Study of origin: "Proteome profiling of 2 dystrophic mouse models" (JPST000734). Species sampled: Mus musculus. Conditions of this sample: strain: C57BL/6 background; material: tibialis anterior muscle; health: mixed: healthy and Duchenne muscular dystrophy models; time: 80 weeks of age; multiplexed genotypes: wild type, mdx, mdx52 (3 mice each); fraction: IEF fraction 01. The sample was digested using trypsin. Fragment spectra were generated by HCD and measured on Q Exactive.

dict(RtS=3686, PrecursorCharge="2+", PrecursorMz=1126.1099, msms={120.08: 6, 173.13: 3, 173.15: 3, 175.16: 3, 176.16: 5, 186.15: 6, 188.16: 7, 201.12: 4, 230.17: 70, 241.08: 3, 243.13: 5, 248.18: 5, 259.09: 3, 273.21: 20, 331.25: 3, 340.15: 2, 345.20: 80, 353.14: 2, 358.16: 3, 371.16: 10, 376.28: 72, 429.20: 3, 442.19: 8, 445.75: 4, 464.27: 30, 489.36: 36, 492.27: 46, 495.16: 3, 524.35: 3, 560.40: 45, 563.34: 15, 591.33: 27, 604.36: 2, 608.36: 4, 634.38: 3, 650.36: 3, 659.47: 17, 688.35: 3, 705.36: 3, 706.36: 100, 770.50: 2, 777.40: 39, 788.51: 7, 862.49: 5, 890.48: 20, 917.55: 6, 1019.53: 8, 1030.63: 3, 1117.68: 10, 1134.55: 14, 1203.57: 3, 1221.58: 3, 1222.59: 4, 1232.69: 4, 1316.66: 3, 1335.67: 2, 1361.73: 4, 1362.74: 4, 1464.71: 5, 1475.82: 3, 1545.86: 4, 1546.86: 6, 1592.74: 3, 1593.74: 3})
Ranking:
* (tmt)-DFVDALEDSLEEVALK(tmt) | 0.99
Modified residues: a TMT 6/10/11-plex tag on the N-terminus and a TMT 6/10/11-plex tag on K16 | Calculated monoisotopic mass: 2250.2037 Da | Matched intensity: 86% | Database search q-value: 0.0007 | Measured neutral mass: 2250.205 Da
Peak identities:
706.36  b4
345.20  b1
376.28  y1
230.17  whole tag
492.27  b2
560.40  y3
777.40  b5
489.36  y2
464.27  a2
591.33  b3
890.48  b6
659.47  y4
563.34  a3
1134.55  b8
1019.53  b7
788.51  y5
917.55  y6
1546.86  y12 13C
120.08  imm(F)
862.49  a6
243.13  int LE
1232.69  y9
1545.86  y12
1362.74  y10 13C
201.12  int SL
1361.73  y10
1030.63  y7
173.13  int SL-CO
1203.57  b9-H2O
1316.66  b10-H2O
1593.74  b12 13C
688.35  b4-H2O
358.16  int LED
429.20  int DALE
1221.58  b9
259.09  int EE
241.08  int EE-H2O
1592.74  b12
770.50  y5-H2O
340.15  int LED-H2O